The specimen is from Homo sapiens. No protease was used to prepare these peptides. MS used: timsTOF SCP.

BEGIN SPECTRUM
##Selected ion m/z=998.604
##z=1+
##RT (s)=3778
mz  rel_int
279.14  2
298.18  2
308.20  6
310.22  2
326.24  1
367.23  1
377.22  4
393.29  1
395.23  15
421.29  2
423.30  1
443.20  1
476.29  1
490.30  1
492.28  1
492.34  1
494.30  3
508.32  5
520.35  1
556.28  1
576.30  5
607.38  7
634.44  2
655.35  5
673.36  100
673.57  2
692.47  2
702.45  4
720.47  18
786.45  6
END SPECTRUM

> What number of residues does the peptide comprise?
9 residues long.

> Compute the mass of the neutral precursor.
From (m/z − 1.00728) × 1 we get 997.597 Da.

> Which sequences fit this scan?
VILPPLSPY
Confidence in the match: 99%

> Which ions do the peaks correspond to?
y2+ at 279.14, internal PLS at 298.18, internal LPP at 308.20, b3+ at 326.24, internal PPLS at 395.23, internal ILPP at 421.29, b4+ at 423.30, internal PPLSP at 492.28, b5+ at 520.35, y5+ at 576.30, y6-H2O+ at 655.35, y6+ at 673.36, a7+ at 692.47, b7-H2O+ at 702.45, b7+ at 720.47, y7+ at 786.45

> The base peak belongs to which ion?
mz=673.36; ion=y6+; description=the last 6 residues (PPLSPY), charge 1+

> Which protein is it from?
NADH dehydrogenase [ubiquinone] 1 alpha subcomplex subunit 3 (NDUFA3, O95167), residues 30 to 38.

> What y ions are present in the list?
y2, y5, y6 and y7.